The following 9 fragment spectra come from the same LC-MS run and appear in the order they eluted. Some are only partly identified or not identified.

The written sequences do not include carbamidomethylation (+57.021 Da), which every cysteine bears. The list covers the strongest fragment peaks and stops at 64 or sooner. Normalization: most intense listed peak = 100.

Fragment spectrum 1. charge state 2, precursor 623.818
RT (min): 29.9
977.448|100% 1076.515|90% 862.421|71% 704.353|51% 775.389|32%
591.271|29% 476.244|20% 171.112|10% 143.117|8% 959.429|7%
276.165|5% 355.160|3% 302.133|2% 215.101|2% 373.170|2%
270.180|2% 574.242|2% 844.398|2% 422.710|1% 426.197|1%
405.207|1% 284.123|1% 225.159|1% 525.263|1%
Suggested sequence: AVVDSAIDAETR - confident
PTMs: none; Bond coverage: 9 of 11
Assignments: 977.448 (y9+), 1076.515 (y10+), 862.421 (y8+), 704.353 (y6+), 775.389 (y7+), 591.271 (y5+), 476.244 (y4+), 171.112 (b2+), 143.117 (a2+), 959.429 (y9-H2O+), 276.165 (y2+), 302.133 (VDS internal), 215.101 (VD internal), 373.170 (VDSA internal), 270.180 (b3+), 574.242 (y5-NH3+), 422.710 (y8-H2O++), 405.207 (y3+), 284.123 (VDS-H2O internal), 525.263 (b6-H2O+)

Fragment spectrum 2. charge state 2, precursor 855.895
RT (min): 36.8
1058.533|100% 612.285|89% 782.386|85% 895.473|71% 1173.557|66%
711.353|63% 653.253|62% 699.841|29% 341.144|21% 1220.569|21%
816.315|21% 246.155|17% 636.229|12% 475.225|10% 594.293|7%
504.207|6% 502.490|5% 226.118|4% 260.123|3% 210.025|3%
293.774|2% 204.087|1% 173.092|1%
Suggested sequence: (-17.03)-QNSPQDYLAVHNDAR - confident
PTMs: cyclisation to pyroglutamate on the N-terminus; Bond coverage: 9 of 14
Assignments: 1058.533 (y9+), 612.285 (y5+), 782.386 (y7+), 895.473 (y8+), 1173.557 (y10+), 711.353 (y6+), 653.253 (b6+), 699.841 (y12++), 341.144 (PQD internal), 816.315 (b7+), 246.155 (y2+), 636.229 (b6-NH3+), 475.225 (y4+), 504.207 (PQDY internal), 226.118 (PQ internal)

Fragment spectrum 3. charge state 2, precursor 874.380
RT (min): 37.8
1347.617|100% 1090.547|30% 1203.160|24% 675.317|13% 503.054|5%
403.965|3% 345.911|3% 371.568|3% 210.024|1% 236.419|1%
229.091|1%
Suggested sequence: NNGDPCDGDVLTDVTR - tentative
Assignments: 1347.617 (y12+), 1090.547 (y10+), 229.091 (b2+)

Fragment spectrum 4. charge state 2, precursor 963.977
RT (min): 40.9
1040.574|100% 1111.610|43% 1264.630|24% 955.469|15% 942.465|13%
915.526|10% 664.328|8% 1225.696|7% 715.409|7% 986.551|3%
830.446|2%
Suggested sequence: ASGSGDNNLAPLDLQTPTR - tentative
Assignments: 1040.574 (y9+), 1111.610 (y10+), 955.469 (precursor-NH3++), 715.409 (y6+), 830.446 (y7+)

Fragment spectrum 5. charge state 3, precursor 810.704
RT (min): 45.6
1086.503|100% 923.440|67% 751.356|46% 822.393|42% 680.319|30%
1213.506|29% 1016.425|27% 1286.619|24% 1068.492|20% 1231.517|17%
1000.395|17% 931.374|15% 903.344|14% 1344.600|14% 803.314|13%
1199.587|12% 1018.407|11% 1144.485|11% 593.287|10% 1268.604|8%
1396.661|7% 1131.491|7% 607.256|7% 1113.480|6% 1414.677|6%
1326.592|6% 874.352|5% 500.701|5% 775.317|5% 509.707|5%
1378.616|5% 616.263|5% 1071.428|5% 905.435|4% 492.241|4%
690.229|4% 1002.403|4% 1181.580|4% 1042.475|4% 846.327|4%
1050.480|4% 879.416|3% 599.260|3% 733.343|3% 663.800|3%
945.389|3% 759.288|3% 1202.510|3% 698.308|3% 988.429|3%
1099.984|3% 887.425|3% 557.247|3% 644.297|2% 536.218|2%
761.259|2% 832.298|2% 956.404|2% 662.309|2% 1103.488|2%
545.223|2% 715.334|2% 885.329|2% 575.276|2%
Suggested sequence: AAAPAGCCSGIQSLYTAASTTTDR - confident
PTMs: only the fixed ones; Bond coverage: 14 of 23
Assignments: 1086.503 (y10+), 923.440 (y9+), 751.356 (y7+), 822.393 (y8+), 680.319 (y6+), 1213.506 (b13-H2O+), 1016.425 (b11+), 1286.619 (y12+), 1068.492 (y10-H2O+), 1231.517 (b13+), 903.344 (b10+), 1344.600 (b14+), 1199.587 (y11+), 1144.485 (b12+), 593.287 (y5+), 1268.604 (y12-H2O+), 1396.661 (y13-H2O+), 1414.677 (y13+), 1326.592 (b14-H2O+), 905.435 (y9-H2O+), 492.241 (y4+), 1181.580 (y11-H2O+), 846.327 (b9+), 599.260 (b7+), 733.343 (y7-H2O+), 759.288 (b8+), 988.429 (a11+), 1099.984 (y21-H2O++), 662.309 (y6-H2O+), 885.329 (b10-H2O+), 575.276 (y5-H2O+)

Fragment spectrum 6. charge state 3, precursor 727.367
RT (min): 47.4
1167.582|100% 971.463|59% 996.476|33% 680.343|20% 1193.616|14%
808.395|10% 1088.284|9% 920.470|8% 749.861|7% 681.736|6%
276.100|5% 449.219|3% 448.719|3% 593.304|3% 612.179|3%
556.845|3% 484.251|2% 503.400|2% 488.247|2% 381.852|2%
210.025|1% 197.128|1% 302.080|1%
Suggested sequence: QSVLEYHGVPVYQSMSSLR - fairly confident
PTMs: none; Bond coverage: 5 of 18
Assignments: 1167.582 (y10+), 971.463 (y8+), 996.476 (b9-NH3+), 680.343 (y6+), 808.395 (y7+), 449.219 (b8-H2O++ M+1), 448.719 (b8-H2O++), 593.304 (y5+), 488.247 (PVYQ internal), 197.128 (VP internal)

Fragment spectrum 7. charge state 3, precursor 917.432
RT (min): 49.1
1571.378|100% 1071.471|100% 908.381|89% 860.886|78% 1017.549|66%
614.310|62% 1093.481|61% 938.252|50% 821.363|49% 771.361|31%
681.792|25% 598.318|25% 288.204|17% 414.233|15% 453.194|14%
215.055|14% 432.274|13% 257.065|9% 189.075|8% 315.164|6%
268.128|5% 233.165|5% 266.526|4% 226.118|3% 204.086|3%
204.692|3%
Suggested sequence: VSNLIYVDQPTGTGFSYSSSEDDIR - fairly confident
PTMs: none; Bond coverage: 6 of 24
Assignments: 1071.471 (y9+), 908.381 (y8+), 821.363 (y7+), 681.792 (y12++), 288.204 (y2+), 414.233 (b4+), 315.164 (SNL internal)

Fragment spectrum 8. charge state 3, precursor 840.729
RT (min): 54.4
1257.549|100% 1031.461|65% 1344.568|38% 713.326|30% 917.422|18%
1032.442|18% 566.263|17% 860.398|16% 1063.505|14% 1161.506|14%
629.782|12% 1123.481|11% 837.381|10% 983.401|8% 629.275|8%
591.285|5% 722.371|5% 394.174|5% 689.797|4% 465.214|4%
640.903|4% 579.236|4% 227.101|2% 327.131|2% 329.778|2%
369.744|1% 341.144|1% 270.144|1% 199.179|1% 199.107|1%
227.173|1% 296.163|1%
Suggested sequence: ILASFGTDGSGGLSPENGFFTACSK - fairly confident
PTMs: only the fixed ones; Bond coverage: 11 of 24
Assignments: 1257.549 (y11+), 1031.461 (y9+), 1344.568 (y12+), 713.326 (y6+), 917.422 (y8+), 566.263 (y5+), 860.398 (y7+), 1063.505 (b12+), 629.782 (y11++ M+1), 629.275 (y11++), 394.174 (y3+), 465.214 (y4+), 227.101 (PE internal), 341.144 (PEN internal), 199.179 (a2+), 199.107 (PE-CO internal), 227.173 (b2+)

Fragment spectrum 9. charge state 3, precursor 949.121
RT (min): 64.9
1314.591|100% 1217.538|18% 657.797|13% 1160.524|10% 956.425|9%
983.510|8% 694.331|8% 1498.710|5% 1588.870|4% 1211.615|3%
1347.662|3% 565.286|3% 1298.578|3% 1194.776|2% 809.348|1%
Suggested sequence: DAYENSETKPLVLAPGGFFDEGWFR - fairly confident
PTMs: none; Bond coverage: 8 of 24
Assignments: 1314.591 (y11+), 1217.538 (y10+), 657.797 (y11++), 1160.524 (y9+), 956.425 (y7+), 694.331 (y5+), 1498.710 (y13+), 565.286 (y4+), 809.348 (y6+)

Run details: Digestion protease: trypsin. The instrument in this experiment was Q Exactive.